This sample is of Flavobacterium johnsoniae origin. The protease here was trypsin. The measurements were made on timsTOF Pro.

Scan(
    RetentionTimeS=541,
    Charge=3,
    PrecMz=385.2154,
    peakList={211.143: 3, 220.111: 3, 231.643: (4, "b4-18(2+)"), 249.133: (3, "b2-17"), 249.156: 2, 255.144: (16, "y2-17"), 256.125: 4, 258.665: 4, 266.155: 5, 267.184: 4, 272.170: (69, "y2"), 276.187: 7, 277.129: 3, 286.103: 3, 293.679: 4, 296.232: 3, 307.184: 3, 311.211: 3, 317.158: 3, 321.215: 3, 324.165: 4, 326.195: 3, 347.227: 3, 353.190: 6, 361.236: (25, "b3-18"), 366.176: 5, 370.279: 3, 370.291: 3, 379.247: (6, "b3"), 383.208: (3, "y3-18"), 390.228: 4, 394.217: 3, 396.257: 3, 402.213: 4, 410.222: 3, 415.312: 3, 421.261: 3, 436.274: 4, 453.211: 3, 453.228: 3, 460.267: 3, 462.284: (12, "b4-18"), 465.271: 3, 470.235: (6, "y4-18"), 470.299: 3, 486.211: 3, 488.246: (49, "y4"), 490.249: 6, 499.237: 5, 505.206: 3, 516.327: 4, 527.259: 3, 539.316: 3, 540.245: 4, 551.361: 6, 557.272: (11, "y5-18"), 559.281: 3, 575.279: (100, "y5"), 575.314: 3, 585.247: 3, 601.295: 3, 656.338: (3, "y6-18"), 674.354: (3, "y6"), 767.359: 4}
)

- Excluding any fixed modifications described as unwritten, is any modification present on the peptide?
  No reportable modification.

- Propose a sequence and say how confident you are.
  * HKLTVSSEPR: 99%

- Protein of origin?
  Large ribosomal subunit protein bL34 (rpmH, A0A1B2U1E7), residues 41 to 50.